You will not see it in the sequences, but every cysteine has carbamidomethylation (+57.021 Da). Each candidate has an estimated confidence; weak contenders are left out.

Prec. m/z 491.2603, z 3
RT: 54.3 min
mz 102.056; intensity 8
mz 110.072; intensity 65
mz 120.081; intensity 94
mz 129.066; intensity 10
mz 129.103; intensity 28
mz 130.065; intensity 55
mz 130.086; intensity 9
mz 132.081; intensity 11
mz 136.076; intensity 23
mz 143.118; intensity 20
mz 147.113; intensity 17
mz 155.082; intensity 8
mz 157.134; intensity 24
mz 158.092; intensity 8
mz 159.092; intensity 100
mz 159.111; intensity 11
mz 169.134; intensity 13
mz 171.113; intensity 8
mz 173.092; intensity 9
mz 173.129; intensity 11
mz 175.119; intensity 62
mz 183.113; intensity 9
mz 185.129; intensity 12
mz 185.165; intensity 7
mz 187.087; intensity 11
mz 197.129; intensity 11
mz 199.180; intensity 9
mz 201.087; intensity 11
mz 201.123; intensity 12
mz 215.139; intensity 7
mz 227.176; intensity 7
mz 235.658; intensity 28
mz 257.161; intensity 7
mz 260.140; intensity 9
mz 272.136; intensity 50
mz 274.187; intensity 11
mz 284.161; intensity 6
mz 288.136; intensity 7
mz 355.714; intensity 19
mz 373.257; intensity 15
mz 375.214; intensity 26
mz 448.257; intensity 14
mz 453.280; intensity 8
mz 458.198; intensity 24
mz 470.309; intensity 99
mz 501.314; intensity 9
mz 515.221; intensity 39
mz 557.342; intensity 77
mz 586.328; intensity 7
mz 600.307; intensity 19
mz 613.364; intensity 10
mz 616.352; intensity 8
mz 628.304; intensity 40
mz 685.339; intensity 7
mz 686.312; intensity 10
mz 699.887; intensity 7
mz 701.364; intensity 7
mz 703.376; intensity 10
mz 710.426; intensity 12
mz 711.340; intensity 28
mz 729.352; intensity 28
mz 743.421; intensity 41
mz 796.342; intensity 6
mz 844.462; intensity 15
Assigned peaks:
175.119	y1 +R
274.187	y2 +V
373.257	y3 +V
470.309	y4 +P
235.658	y4++
557.342	y5 +S
743.421	y6 +W
844.462	y7 +T
272.136	b2 +RN[Deamidated]
458.198	b4 +AD
515.221	b5 +G
628.304	b6 +L
729.352	b7 +T
158.092	y1-NH3
257.161	y2-NH3
453.280	y4-NH3
711.340	b7-H2O
600.307	a6
143.118	int GL-CO
169.134	int PV-CO
171.113	int GL
197.129	int PV
215.139	int LT
260.140	int TW-CO
284.161	int SPV
288.136	int TW
159.092	imm(W)
Interpretation: RN[Deamidated]ADGLTWSPVVR
P(correct): 90%
Modified residues: deamidation on N2; Molecular formula: C64H102N20O20; Monoisotopic mass: 1470.7579 Da; Error: +0.8 ppm; Share of listed intensity explained: 56%; Bond coverage: 10 of 12; Protein's organism: Myxococcus xanthus; Precursor neutral mass: 1470.759 Da

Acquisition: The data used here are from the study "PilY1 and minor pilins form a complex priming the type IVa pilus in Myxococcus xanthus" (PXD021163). The sample comes from Myxococcus xanthus DK 1622. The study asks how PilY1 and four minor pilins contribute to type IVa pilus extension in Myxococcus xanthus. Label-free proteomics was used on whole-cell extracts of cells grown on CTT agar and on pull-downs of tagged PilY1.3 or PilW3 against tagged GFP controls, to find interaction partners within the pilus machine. Conditions of this sample: strain: DK1622 derivative. The sample was digested using trypsin. Recorded on Q Exactive.